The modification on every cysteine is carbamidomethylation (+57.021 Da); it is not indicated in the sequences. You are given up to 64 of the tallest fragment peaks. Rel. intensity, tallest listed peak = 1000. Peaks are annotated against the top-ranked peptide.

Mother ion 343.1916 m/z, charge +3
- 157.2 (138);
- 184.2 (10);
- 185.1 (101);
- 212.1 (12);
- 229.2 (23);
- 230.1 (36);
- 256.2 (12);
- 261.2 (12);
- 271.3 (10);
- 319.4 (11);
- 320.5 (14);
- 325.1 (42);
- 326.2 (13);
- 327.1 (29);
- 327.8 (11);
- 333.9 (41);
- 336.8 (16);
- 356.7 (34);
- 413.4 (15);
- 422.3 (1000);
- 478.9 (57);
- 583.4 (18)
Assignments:
| m/z | ion |
|---|---|
| 356.7 | y6++ |
| 422.3 | y7++ +M |
| 478.9 | y8++ +L |
| 185.1 | b2 +AL |
| 157.2 | a2 |
Call: ALMEVLHSK
Probability: 0.99
PTMs: none | Molecular formula: C45H78N12O13S | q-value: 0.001 | Species: Bacillus subtilis

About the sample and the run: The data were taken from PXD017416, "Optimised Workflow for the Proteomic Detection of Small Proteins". Sample species: Bacillus subtilis subsp. subtilis str. 168. Recorded for this sample: strain: 168 trp+; material: cells; extract: trypsin digest; method: LTQ Orbitrap Elite, CID. Peptides were produced with trypsin as the protease. Fragmentation by CID. Fragment tolerance: 0.5 m/z.